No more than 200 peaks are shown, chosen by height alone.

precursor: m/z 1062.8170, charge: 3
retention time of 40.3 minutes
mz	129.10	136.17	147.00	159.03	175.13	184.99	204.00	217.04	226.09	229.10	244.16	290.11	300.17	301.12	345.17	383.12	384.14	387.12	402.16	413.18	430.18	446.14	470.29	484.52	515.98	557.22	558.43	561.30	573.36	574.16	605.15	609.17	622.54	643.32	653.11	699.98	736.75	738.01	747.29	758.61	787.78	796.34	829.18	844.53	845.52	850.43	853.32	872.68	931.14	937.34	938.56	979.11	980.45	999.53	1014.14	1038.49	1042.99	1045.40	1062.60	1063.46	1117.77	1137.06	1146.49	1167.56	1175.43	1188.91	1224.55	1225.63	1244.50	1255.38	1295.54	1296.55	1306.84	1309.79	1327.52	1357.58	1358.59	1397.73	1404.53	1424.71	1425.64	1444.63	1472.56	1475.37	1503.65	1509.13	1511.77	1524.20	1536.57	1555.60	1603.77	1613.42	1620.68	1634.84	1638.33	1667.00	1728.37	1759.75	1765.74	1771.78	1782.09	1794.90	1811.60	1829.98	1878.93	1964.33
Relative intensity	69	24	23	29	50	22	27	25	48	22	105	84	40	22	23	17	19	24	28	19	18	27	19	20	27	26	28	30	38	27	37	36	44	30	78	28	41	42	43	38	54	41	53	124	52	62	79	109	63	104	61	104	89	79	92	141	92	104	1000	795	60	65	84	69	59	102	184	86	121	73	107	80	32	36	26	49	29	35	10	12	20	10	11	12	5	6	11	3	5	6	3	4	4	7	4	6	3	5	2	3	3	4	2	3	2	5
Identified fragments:
y1-18	129.10
y1	147.00
y2-18	226.09
y2	244.16
y3	345.17
b3	387.12
y4	446.14
y5-18	557.22
b10^2+	573.36
b13^2+	736.75
y15-18^2+	747.29
b7	844.53
b7 isotope	845.52
y8	850.43
y9	937.34
y10	1038.49
y11	1167.56
y12	1224.55
y12 isotope	1225.63
b11	1244.50
y13	1295.54
y13 isotope	1296.55
b12	1357.58
b12 isotope	1358.59
y14	1424.71
a13	1444.63
b13	1472.56
b14-18	1555.60
Proposed sequence: ERTDLTQGDEVIDTTSEAGETSSTSETTPK at M+1
How sure: 0.75
Other candidates: none found

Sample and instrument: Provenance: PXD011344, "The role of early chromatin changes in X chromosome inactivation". This one is from Mus musculus. Conditions of this sample: strain: TX1072 female embryonic stem cell line or derived clone; material: embryonic stem cell nuclear extract; extract: anti-FLAG immunoprecipitation, on-bead digest. Proteins were cut into peptides with trypsin. Fragment spectra were generated by HCD and measured on Orbitrap Fusion. Fragment masses are of low resolution, good to about 0.5 m/z.